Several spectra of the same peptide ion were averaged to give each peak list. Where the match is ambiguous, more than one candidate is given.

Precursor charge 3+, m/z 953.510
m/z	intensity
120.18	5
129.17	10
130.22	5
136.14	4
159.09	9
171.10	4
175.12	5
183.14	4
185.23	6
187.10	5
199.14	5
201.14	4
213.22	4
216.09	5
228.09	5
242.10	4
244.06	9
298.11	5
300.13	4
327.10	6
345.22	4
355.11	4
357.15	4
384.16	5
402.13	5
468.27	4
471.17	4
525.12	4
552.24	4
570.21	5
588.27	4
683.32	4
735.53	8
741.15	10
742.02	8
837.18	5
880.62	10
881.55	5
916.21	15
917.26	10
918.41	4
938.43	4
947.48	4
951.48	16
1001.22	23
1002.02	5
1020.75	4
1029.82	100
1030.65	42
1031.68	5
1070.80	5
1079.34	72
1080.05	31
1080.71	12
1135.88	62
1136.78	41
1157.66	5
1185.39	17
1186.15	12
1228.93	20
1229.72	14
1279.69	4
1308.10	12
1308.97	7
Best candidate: GWGTSVIVGVAASGQEIATRPFQ[Deamidated]LVTGR
Confidence in the match: leaning
Also possible: GWGTSVIVGVAASGQ[Deamidated]EIATRPFQLVTGR [doubtful]
The doubt is over which residue is modified.
Interpreted peaks for the first candidate: y20++ = 1029.82; y21++ = 1079.34; y22++ = 1135.88; y24++ = 1228.93; b13 or y23++ = 1185.39; y17++ = 916.21; b12-H2O = 1080.71; y26++ = 1308.10; b2 = 244.06; imm. W = 159.09; b6-H2O = 570.21; a2 = 216.09; imm. F = 120.18; b4-H2O = 384.16; y1 = 175.12; b4 = 402.13; y25++ = 1279.69; b5-H2O = 471.17; b6 = 588.27; b7-H2O = 683.32; b10-H2O = 938.43

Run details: organism=Zea mays. Frag. method: HCD. Fragment tolerance: 0.5 m/z.